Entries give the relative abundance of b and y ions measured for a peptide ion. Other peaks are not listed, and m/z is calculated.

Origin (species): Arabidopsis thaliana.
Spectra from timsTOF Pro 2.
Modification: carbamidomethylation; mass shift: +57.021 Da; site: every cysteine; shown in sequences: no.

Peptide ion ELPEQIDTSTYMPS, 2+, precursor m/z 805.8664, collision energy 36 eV
[334.143 999] = y3;
[825.399 790] = b7;
[597.288 745] = b5;
[1114.526 545] = b10;
[1013.479 281] = b9;
[1408.630 100] = b12

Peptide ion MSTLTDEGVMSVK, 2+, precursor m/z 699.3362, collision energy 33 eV
[965.461 999] = y9;
[934.419 703] = b9;
[320.127 686] = b3;
[246.181 626] = y2;
[620.344 457] = y6;
[864.413 449] = y8;
[1078.545 449] = y10;
[749.386 271] = y7

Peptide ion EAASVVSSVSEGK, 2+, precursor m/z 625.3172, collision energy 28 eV
[693.341 999] = y7;
[606.309 488] = y6;
[792.410 362] = y8;
[519.277 308] = y5;
[420.209 287] = y4;
[891.478 281] = y9;
[978.510 281] = y10;
[557.293 117] = b6

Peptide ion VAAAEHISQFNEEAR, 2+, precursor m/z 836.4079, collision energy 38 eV
[442.230 999] = b5;
[980.443 999] = y8;
[765.353 605] = y6;
[1093.527 545] = y9;
[618.284 538] = y5;
[907.463 469] = b9;
[779.405 325] = b8;
[692.373 280] = b7

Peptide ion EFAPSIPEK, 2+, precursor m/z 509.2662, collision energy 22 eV
[670.377 999] = y6;
[741.414 591] = y7;
[277.118 437] = b2;
[573.324 403] = y5;
[348.155 346] = b3;
[373.208 245] = y3

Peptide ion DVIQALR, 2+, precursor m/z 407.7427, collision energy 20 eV
[600.383 999] = y5;
[359.240 759] = y3;
[487.299 687] = y4;
[527.282 384] = b5;
[328.187 240] = b3

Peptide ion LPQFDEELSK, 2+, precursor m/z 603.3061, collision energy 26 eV
[995.468 999] = y8;
[720.341 965] = y6;
[476.271 762] = y4;
[859.383 542] = b7;
[867.409 415] = y7

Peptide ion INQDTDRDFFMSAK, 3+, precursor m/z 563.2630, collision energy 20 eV
[730.827 999] = y12^2+;
[787.849 701] = y13^2+;
[666.798 684] = y11^2+;
[609.285 601] = y10^2+;
[692.304 591] = b11^2+;
[958.422 558] = b8;
[730.359 50] = y6

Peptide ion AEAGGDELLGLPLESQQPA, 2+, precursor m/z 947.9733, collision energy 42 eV
[1026.510 999] = b11;
[856.405 601] = b9;
[1039.542 579] = y10;
[913.426 548] = b10;
[630.237 496] = b7;
[743.321 413] = b8;
[1152.626 330] = y11;
[869.436 323] = y8;
[443.225 75] = y4

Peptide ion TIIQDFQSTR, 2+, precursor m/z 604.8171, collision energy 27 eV
[881.411 999] = y7;
[328.223 808] = b3;
[753.353 569] = y6;
[491.257 526] = y4;
[363.199 440] = y3;
[276.167 378] = y2;
[994.495 368] = y8;
[638.326 287] = y5

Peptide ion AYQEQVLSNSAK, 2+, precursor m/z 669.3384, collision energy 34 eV
[419.225 999] = y4;
[492.209 940] = b4;
[506.257 655] = y5;
[718.409 590] = y7;
[619.341 467] = y6;
[975.511 428] = y9;
[719.336 363] = b6;
[1103.569 357] = y10;
[846.468 58] = y8